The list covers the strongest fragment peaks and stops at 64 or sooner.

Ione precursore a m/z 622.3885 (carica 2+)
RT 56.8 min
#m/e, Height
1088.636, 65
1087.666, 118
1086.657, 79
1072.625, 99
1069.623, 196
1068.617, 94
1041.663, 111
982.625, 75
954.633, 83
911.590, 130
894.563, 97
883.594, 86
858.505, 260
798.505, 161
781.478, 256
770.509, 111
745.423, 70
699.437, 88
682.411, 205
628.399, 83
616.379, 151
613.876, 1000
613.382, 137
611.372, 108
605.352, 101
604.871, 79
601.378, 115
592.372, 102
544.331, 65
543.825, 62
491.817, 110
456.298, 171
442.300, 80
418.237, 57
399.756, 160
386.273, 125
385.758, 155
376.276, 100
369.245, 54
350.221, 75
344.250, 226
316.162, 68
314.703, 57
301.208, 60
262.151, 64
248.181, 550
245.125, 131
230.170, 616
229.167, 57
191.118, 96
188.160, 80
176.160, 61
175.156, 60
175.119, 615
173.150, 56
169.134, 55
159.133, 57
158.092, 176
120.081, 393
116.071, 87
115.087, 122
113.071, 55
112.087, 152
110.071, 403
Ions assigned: y1 at 175.119, y2 at 262.151, y6 at 616.379, y7 at 745.423, y8 at 858.505, b1 at 386.273, b3 at 628.399, b4 at 699.437, b4^2 at 350.221, b5 at 798.505, b5^2 at 399.756, b6 at 911.590, b6^2 at 456.298, b7 at 982.625, b7^2 at 491.817, y1-NH3 at 158.092, y2-NH3 at 245.125, y3-NH3 at 316.162, b3-NH3 at 611.372, b4-NH3 at 682.411, b5-NH3 at 781.478, b6-NH3 at 894.563, a5 at 770.509, a6 at 883.594, a7 at 954.633, precursor-H2O^2 at 613.382, precursor-NH3^2 at 613.876, imm(R-NH3) at 112.087, tag ion at 230.170
Candidate: (tmt)-RLEAVLASR [0.99]
Modifications: a TMT 6/10/11-plex tag on the N-terminus | Precursor error: +1.1 ppm | Share of listed intensity explained: 57% | Backbone bonds with an ion: 8 of 8 | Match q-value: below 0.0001 | Organism: Homo sapiens | Neutral mass: 1242.762 Da | Order not fixed by the main ion series: none

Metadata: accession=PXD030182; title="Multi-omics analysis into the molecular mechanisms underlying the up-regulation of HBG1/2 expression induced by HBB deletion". The sample is from Homo sapiens. Conditions of this sample: strain: HUDEP2; material: cells; mixed conditions: wild type and HBB knockout. The enzyme used for digestion was trypsin. Data were collected with HCD fragmentation on LTQ Orbitrap.